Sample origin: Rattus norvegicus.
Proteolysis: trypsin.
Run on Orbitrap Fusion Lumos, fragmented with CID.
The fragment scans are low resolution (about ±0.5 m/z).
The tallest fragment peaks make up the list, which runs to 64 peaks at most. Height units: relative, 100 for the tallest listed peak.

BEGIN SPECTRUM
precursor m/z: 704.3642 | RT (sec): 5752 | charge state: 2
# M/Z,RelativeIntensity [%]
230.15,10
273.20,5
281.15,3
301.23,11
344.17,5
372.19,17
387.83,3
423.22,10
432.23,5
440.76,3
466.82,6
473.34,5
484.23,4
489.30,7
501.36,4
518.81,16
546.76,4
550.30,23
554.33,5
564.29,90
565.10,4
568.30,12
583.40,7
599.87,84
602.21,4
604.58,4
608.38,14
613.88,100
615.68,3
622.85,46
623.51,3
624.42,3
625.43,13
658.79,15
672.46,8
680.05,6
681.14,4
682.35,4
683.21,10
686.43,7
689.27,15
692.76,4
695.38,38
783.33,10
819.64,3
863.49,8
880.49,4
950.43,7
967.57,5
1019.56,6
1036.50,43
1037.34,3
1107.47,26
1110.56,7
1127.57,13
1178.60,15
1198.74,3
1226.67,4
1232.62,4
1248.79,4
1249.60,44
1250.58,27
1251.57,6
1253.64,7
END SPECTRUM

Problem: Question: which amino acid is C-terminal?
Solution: The residue is tyrosine (Y).

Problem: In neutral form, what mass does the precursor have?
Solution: 1406.714 Da, found by subtracting 1.00728 from the m/z and multiplying the difference by 2.

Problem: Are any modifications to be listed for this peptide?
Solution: Yes - a TMT 6/10/11-plex tag on the N-terminus and carbamidomethylation on C9.

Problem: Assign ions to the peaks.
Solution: b10++ = 613.88, b9++ = 564.29, y9 = 1036.50, p-H2O++ = 695.38, y10 = 1107.47, b2 = 372.19, y9++ = 518.81, b4-NH3 = 608.38, b4 = 625.43, b9 = 1127.57, b1 = 301.23, y3-H2O = 423.22, y7 = 783.33, b7-NH3 = 863.49, b9-NH3 = 1110.56, b8-NH3 = 950.43, y10++ = 554.33, b8 = 967.57, a2 = 344.17, a1 = 273.20, b7 = 880.49, b10 = 1226.67, a10 = 1198.74, y9 isotope = 1037.34, y2 = 281.15

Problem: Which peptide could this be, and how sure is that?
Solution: (tmt)-AAPRPSASC(cam)VY
Reliability: firm

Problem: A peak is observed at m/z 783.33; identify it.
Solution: That peak, m/z 783.33, is y7: the last 7 residues (PSASCVY), charge 1+.

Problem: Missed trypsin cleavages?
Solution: Count: 0.